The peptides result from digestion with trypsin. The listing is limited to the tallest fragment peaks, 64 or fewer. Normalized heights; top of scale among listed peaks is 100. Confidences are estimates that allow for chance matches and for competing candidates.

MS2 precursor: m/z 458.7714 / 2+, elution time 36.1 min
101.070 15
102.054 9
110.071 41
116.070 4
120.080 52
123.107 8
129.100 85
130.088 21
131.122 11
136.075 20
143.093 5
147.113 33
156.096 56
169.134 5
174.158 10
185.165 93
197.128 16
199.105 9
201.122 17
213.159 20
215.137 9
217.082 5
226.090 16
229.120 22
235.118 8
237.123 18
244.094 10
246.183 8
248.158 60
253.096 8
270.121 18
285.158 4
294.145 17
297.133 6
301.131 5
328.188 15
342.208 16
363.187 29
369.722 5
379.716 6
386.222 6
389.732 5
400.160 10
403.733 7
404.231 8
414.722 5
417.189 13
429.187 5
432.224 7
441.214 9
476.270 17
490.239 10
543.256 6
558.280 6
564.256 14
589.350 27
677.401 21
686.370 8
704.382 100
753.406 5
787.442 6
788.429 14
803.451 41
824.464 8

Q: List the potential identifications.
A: IVDLLDTK [very high, 99%]

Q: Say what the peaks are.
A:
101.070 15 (none)
102.054 9 (none)
110.071 41 (none)
116.070 4 (none)
120.080 52 (none)
123.107 8 (none)
129.100 85 (none)
130.088 21 (y(1)-NH3)
131.122 11 (none)
136.075 20 (none)
143.093 5 (none)
147.113 33 (y(1))
156.096 56 (none)
169.134 5 (none)
174.158 10 (none)
185.165 93 (a(2))
197.128 16 (none)
199.105 9 (none)
201.122 17 (none)
213.159 20 (b(2))
215.137 9 (none)
217.082 5 (none)
226.090 16 (none)
229.120 22 (none)
235.118 8 (none)
237.123 18 (none)
244.094 10 (none)
246.183 8 (none)
248.158 60 (y(2))
253.096 8 (none)
270.121 18 (none)
285.158 4 (none)
294.145 17 (none)
297.133 6 (none)
301.131 5 (none)
328.188 15 (b(3))
342.208 16 (none)
363.187 29 (y(3))
369.722 5 (none)
379.716 6 (none)
386.222 6 (none)
389.732 5 (none)
400.160 10 (none)
403.733 7 (none)
404.231 8 (none)
414.722 5 (none)
417.189 13 (none)
429.187 5 (none)
432.224 7 (none)
441.214 9 (none)
476.270 17 (y(4))
490.239 10 (none)
543.256 6 (none)
558.280 6 (none)
564.256 14 (none)
589.350 27 (y(5))
677.401 21 (none)
686.370 8 (y(6)-H2O)
704.382 100 (y(6))
753.406 5 (none)
787.442 6 (none)
788.429 14 (none)
803.451 41 (y(7))
824.464 8 (none)

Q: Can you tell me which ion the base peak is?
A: The peak at m/z 704.382 is assigned to y(6), which represents the last 6 residues (DLLDTK), charge 1+.

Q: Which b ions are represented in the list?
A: b2 and b3.